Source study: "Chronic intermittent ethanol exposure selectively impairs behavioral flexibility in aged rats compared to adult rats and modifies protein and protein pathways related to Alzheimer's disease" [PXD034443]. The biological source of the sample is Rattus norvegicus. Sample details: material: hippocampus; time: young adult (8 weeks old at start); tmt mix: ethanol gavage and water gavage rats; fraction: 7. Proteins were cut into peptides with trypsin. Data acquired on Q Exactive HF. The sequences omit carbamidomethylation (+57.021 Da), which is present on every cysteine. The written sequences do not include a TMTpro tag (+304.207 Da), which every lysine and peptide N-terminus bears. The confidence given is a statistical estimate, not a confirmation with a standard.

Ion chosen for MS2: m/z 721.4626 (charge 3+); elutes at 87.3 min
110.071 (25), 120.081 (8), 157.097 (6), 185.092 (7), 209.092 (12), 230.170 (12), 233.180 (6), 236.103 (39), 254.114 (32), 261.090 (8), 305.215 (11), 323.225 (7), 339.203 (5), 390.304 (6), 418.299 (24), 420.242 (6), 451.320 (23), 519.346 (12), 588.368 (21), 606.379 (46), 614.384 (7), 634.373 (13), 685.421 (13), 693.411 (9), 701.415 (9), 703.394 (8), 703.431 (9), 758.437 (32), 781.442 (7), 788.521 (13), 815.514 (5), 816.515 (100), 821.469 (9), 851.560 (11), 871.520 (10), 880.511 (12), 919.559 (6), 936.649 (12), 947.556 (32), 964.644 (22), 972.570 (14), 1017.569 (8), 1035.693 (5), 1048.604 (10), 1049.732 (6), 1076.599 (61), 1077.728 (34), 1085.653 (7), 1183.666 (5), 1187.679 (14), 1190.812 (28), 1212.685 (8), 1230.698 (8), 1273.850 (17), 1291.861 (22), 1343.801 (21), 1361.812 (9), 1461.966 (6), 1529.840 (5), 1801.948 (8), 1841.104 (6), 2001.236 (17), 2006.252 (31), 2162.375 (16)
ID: KNILLTIGSYK (prob. 99%)
Molecular formula: C82[13C]21H175N17[15N]6O25 | Share of listed intensity explained: 28% | Cleavages seen: 9 of 10 | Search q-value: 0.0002 | Organism: Rattus norvegicus | Residues the ladder does not order: K1-N2
Annotated peaks: 305.215 [whole tag]; 451.320 [y1]; 614.384 [y2]; 701.415 [y3]; 758.437 [y4]; 851.560 [b2]; 871.520 [y5]; 936.649 [a3]; 964.644 [b3]; 972.570 [y6]; 1049.732 [a4]; 1077.728 [b4]; 1085.653 [y7]; 1190.812 [b5]; 1273.850 [b6-18]; 1291.861 [b6]; 1461.966 [b8]; 2162.375 [p]